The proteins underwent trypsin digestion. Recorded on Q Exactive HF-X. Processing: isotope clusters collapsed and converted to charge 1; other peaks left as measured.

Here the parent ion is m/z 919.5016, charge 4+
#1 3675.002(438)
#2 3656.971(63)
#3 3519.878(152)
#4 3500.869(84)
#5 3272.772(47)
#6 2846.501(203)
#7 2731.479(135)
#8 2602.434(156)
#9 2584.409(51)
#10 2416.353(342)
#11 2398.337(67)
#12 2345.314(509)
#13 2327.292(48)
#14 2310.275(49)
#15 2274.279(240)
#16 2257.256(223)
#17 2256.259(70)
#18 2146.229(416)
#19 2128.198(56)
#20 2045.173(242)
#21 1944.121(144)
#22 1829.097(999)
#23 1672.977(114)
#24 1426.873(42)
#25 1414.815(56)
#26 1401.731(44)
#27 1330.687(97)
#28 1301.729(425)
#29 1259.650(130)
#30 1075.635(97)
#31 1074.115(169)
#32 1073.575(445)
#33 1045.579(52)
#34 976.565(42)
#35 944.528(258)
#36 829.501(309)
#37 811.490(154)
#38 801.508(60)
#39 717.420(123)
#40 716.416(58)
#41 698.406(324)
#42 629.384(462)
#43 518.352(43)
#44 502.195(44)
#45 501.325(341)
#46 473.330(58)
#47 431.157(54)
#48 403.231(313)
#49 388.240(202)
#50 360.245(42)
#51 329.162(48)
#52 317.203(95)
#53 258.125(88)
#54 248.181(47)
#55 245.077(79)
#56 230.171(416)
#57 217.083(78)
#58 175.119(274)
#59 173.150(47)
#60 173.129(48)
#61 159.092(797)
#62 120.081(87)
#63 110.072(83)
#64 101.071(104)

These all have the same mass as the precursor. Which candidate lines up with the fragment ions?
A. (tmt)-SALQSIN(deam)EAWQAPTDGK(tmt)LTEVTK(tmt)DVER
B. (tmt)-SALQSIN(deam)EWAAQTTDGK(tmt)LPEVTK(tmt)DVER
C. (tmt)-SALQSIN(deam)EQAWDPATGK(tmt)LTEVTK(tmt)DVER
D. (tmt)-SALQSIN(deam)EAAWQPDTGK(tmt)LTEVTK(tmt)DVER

B ((tmt)-SALQSIN(deam)EWAAQTTDGK(tmt)LPEVTK(tmt)DVER).

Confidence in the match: 0.99
Fragment matches: imm Q (101.071) | imm W (159.092) | y1 (175.119) | TD internal (217.083) | whole tag (230.171) | N(deam)E internal (245.077) | WA internal (258.125) | b1 (317.203) | WAA internal (329.162) | a2 (360.245) | b2 (388.240) | y3 (403.231) | N(deam)EW internal (431.157) | a3 (473.330) | b3 (501.325) | N(deam)EWA internal (502.195) | b4 (629.384) | b5-H2O (698.406) | b5 (716.416) | a6 (801.508) | b6-H2O (811.490) | b6 (829.501) | b7 (944.528) | y6 (976.565) | a8 (1045.579) | b8 (1073.575) | y7 (1075.635) | b9 (1259.650) | y9 (1301.729) | b10 (1330.687) | b11 (1401.731) | y10 (1414.815) | y12 (1829.097) | y13 (1944.121) | y14 (2045.173) | y15-H2O (2128.198) | y15 (2146.229) | y16-H2O (2256.259) | y16-NH3 (2257.256) | y16 (2274.279) | y17-H2O (2327.292) | y17 (2345.314) | y18-H2O (2398.337) | y18 (2416.353) | y19-H2O (2584.409) | y19 (2602.434) | y20 (2731.479) | y21 (2846.501) | b24 (3272.772) | b26 (3500.869) | precursor (3675.002)